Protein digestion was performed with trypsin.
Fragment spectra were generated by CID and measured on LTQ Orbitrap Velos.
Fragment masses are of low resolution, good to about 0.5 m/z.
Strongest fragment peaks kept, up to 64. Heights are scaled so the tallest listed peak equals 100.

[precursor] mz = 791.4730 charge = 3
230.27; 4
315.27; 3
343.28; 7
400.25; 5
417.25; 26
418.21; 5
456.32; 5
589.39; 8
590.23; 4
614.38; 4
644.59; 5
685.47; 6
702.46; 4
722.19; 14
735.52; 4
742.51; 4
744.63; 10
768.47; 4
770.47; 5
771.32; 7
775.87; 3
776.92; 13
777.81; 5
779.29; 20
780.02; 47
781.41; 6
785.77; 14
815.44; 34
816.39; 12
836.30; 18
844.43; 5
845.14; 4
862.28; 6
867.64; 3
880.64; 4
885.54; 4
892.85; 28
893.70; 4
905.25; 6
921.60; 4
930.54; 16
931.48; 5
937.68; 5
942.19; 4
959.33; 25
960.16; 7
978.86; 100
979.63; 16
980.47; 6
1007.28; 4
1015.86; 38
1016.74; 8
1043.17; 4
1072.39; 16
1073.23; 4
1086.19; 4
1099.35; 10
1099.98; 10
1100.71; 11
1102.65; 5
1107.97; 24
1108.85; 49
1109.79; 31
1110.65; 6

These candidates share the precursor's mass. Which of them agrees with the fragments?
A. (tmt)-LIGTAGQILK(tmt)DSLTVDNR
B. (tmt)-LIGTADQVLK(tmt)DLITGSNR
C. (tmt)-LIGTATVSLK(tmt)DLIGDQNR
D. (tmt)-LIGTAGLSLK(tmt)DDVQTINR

Best fit: C

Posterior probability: 0.99
Matched peaks: 978.86 -> b15++ | 1015.86 -> y17++ | 815.44 -> y7+ | 892.85 -> b13++ | 417.25 -> y3+ | 959.33 -> y16++ | 779.29 -> b11++ | 836.30 -> b12++ | 930.54 -> y8+ | 722.19 -> b10++ | 816.39 -> y7+ iso1 | 1099.98 -> b17++ | 744.63 -> y11++ | 589.39 -> y5+ | 343.28 -> b1+ | 844.43 -> y13++ | 418.21 -> y3+ iso1 | 400.25 -> y3-NH3+ | 931.48 -> y8+ iso1 | 456.32 -> b2+ | 644.59 -> y9++ | 702.46 -> y6+ | 768.47 -> b6-H2O+ | 885.54 -> b7+ | 614.38 -> b4+ | 867.64 -> b7-H2O+ | 315.27 -> a1+